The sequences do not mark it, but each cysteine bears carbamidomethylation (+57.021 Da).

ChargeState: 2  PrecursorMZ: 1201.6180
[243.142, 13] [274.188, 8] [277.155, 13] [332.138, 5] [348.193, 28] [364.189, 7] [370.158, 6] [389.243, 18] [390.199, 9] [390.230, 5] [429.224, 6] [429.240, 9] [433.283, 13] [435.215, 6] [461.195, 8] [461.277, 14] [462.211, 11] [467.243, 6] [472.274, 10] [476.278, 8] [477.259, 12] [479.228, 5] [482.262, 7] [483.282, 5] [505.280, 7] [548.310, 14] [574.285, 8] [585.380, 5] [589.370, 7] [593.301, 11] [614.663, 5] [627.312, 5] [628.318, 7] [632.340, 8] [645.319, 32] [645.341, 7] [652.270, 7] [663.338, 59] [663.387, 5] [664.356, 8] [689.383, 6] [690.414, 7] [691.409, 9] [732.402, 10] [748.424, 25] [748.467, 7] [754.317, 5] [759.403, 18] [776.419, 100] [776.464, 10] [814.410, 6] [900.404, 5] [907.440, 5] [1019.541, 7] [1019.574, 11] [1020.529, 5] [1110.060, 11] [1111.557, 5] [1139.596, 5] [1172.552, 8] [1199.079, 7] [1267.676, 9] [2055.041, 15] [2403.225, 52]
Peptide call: ALYLSDLPDFTFSEITLSEIK (secure)
Molecular formula: C112H172N22O36
Precursor mass error: -3.8 ppm
Cleavages seen: 10 of 20
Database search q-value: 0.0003
Residues the ladder does not order: A1-Y3, P8-F10, T11-F12, S13-I15, T16-L17, E19-K21
Explained peaks:
776.419,b7
663.338,b6
645.319,b6-H2O
348.193,b3
748.424,a7
389.243,y3
2055.041,y18
461.277,b4
548.310,b5
433.283,a4
277.155,internal LY
1019.574,y9
1267.676,y11
476.278,y4
690.414,y6
364.189,internal YLS

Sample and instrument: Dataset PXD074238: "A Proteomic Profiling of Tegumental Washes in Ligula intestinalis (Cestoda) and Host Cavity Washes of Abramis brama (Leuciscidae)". The sample: extract: PBS wash with protease inhibitors. Proteolytic enzyme: trypsin. Source instrument: timsTOF Pro.